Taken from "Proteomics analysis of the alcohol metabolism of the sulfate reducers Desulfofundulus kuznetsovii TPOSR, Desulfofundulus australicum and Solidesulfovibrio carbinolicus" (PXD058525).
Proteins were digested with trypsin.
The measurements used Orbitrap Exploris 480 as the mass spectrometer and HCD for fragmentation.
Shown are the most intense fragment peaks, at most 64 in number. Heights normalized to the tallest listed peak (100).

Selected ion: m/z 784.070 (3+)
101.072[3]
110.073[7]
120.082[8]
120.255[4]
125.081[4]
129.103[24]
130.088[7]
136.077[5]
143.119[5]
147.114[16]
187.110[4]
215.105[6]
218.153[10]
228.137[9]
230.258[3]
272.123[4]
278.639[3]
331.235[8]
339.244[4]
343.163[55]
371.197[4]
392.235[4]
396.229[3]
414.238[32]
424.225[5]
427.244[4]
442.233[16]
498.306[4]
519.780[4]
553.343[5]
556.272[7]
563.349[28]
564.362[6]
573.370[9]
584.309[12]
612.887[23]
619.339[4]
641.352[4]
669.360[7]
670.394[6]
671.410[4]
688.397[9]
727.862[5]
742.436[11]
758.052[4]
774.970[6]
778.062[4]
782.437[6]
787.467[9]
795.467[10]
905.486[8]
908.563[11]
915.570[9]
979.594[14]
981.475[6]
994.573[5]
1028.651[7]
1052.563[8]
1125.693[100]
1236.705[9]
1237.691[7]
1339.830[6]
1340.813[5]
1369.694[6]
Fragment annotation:
y1-H2O	129.103
y1	147.114
b10 2+	584.309
y6	742.436
Imm-F	120.082
y8	1052.563
y7	905.486
b5	669.360
y1-NH3	130.088
Imm-H	110.073
b4	556.272
b6	782.437
y11	1369.694
Imm-Y	136.077
parent-H2O 3+	778.062
y4	498.306
b9 2+	519.780
b7 2+	427.244
b4 2+	278.639
Imm-Q	101.072
Peptide matches: {"FRDHIIAQGEMFYPFHLTK": "confident, 99%"}
Mods: none
Elemental formula: C111H160N28O27S
Calculated monoisotopic mass: 2349.1728 Da
Cleavages seen: 12 of 18
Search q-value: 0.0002
Protein: Geranylgeranyl reductase (C3Y92_01515, A0A4P6HLP4)
Protein positions: 84-102
Observed mass: 2349.188 Da
Stretches of unproven order: F1-H4, P14-F15, H16-T18
Looks chimeric with: AGVDVPIKVDLELAK [z=2] - y2 218.153, b3 228.137, y3 331.235, b4 343.163, b5 442.233, y5 573.370, y6 688.397, y7 787.467, b10 994.573, y9 1028.651, y10 1125.693, b12 1236.705